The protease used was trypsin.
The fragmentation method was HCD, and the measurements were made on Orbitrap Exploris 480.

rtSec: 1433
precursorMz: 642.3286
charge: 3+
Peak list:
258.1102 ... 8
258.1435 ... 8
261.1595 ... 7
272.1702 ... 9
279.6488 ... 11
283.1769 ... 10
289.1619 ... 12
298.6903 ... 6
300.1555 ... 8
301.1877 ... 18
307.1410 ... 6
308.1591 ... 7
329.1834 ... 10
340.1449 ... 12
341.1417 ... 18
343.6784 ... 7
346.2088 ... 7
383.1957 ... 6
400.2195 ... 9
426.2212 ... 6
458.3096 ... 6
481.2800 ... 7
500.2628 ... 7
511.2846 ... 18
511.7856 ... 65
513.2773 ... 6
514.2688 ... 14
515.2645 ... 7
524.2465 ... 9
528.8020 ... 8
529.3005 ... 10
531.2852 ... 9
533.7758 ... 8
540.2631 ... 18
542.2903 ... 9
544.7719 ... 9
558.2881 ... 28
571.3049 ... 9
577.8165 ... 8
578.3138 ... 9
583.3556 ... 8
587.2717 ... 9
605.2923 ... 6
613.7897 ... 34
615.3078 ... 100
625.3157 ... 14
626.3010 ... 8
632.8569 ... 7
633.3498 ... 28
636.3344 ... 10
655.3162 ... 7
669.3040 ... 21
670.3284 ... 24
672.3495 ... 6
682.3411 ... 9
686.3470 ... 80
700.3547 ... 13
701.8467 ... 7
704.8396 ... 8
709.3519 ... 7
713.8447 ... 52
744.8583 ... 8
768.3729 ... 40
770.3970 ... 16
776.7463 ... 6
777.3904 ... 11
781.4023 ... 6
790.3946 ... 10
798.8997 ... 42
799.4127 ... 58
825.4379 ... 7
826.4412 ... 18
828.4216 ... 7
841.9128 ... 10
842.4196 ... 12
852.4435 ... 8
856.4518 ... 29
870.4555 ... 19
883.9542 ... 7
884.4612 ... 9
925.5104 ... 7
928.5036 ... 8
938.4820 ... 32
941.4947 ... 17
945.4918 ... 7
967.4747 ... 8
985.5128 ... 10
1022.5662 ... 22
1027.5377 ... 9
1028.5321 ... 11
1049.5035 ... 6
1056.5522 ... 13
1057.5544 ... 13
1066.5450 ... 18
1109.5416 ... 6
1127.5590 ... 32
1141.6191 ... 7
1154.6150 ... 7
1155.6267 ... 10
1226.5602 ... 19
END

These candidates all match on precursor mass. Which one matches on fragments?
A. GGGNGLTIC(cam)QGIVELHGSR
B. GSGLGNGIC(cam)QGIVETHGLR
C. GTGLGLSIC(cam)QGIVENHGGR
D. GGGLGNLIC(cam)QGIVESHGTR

Choice C (GTGLGLSIC(cam)QGIVENHGGR). Tally of matched b and y ions: 0 for A, 1 for B, 16 for C and 2 for D.

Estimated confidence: 99%
Labelled peaks: 258.1435: internal GLS, 289.1619: y3, 301.1877: a4, 329.1834: b4, 426.2212: y4, 481.2800: b6-18, 533.7758: y10^2, 540.2631: y5, 613.7897: y11^2, 636.3344: prec-18^3, 669.3040: y6, 670.3284: y12^2, 704.8396: y13-18^2, 713.8447: y13^2, 768.3729: y7, 770.3970: y14^2, 790.3946: y15-17^2, 798.8997: y15^2, 883.9542: y17^2, 884.4612: y17^2 13C, 938.4820: y9, 1049.5035: y10-17, 1066.5450: y10, 1226.5602: y11